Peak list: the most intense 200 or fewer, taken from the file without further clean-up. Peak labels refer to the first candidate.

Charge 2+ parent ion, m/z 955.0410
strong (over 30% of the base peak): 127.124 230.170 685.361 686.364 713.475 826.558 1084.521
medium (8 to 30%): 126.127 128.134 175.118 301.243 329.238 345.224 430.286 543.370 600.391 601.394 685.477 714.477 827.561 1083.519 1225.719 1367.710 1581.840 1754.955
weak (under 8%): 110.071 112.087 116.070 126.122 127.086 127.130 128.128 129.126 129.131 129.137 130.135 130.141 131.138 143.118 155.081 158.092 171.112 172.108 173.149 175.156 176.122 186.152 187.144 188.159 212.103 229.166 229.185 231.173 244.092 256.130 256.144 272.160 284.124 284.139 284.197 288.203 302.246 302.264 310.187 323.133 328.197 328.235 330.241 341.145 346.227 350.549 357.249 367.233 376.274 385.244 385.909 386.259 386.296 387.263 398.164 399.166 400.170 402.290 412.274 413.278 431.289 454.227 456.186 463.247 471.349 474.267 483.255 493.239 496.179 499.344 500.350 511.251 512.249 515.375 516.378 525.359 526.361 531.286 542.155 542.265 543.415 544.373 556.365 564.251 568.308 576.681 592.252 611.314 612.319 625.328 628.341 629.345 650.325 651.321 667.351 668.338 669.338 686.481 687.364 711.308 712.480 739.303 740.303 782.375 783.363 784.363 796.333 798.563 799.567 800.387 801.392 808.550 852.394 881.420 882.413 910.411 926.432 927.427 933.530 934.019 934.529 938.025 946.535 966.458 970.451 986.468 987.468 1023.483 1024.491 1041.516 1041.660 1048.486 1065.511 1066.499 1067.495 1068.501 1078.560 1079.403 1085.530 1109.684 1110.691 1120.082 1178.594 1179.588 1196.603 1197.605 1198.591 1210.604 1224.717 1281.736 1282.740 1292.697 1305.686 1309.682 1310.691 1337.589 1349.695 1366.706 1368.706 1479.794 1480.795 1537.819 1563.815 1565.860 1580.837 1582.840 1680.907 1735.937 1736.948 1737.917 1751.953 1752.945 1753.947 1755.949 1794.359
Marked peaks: y1 at 175.118, y2 at 288.203, y3 at 345.224, y4 at 474.267, y5 at 531.286, y6 at 628.341, y7 at 685.361, y8 at 800.387, y9 at 986.468, y10 at 1083.519, y10++ at 542.265, y11 at 1196.603, y12 at 1309.682, y13 at 1366.706, y14 at 1479.794, y15 at 1580.837, b1 at 329.238, b2 at 430.286, b3 at 543.370, b4 at 600.391, b5 at 713.475, b6 at 826.558, b8 at 1109.684, b9 at 1224.717, b10 at 1281.736, y1-NH3 at 158.092, y3-NH3 at 328.197, y6-NH3 at 611.314, y7-H2O at 667.351, y7-NH3 at 668.338, y8-H2O at 782.375, y8-NH3 at 783.363, y10-H2O at 1065.511, y10-NH3 at 1066.499, y11-H2O at 1178.594, y15-NH3 at 1563.815, b2-H2O at 412.274, b3-H2O at 525.359, b6-H2O at 808.550, a1 at 301.243, a2 at 402.290, a3 at 515.375, a5 at 685.477, a6 at 798.563, int(GP-CO) at 127.086, int(IG-CO) at 143.118, int(GP) at 155.081, int(IG) at 171.112, int(GPG) at 212.103, int(GEG) at 244.092, int(PW-CO) at 256.144, int(TIG) at 272.160, int(PGE) at 284.124, int(PW) at 284.139, int(IGL) at 284.197, int(GPGE) at 341.145, int(TIGL) at 385.244, int(PWD) at 399.166, int(PGEGL) at 454.227, int(PWDG) at 456.186, int(LPWD) at 512.249, immonium R-NH3 at 112.087, intact tag at 230.170, tag reporter at 126.122, tag reporter at 126.127, tag reporter at 127.124, tag reporter at 127.130, tag reporter at 128.128, tag reporter at 128.134, tag reporter at 129.126, tag reporter at 129.131, tag reporter at 129.137, tag reporter at 130.135, tag reporter at 130.141, tag reporter at 131.138, y1 iso1 at 176.122, intact tag iso1 at 231.173, a1 iso1 at 302.246, b1 iso1 at 330.241, y3 iso1 at 346.227, int(PWD) iso1 at 400.170, b2-H2O iso1 at 413.278, b2 iso1 at 431.289, a3 iso1 at 516.378, b3-H2O iso1 at 526.361, b3 iso1 at 544.373, b4 iso1 at 601.394, y6-NH3 iso1 at 612.319, y6 iso1 at 629.345, y7-NH3 iso1 at 669.338, y7 iso1 at 686.364, a5 iso1 at 686.481, y7 iso2 at 687.364, b5 iso1 at 714.477, y8-NH3 iso1 at 784.363, a6 iso1 at 799.567, y8 iso1 at 801.392, b6 iso1 at 827.561, y9 iso1 at 987.468, y10-NH3 iso1 at 1067.495, y10-NH3 iso2 at 1068.501, b8 iso1 at 1110.691, y12 iso1 at 1310.691
Hits:
1. (tmt)-VTIGLLPWDGPGEGLR (0.99)
Modifications: a TMT 6/10/11-plex tag on the N-terminus; Theoretical neutral mass: 1908.0672 Da; Precursor error: +0.1 ppm; Bond coverage: 15 of 15; Protein: Inter-alpha-trypsin inhibitor heavy chain 4 (ITIH4, A0ABI7XZM6); Measured neutral mass: 1908.067 Da

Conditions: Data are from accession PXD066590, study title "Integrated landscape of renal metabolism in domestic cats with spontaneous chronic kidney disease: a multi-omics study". The sample comes from Felis catus. Recorded for this sample: material: kidney cortex. The proteins underwent trypsin digestion. MS/MS acquired on Orbitrap Fusion Lumos.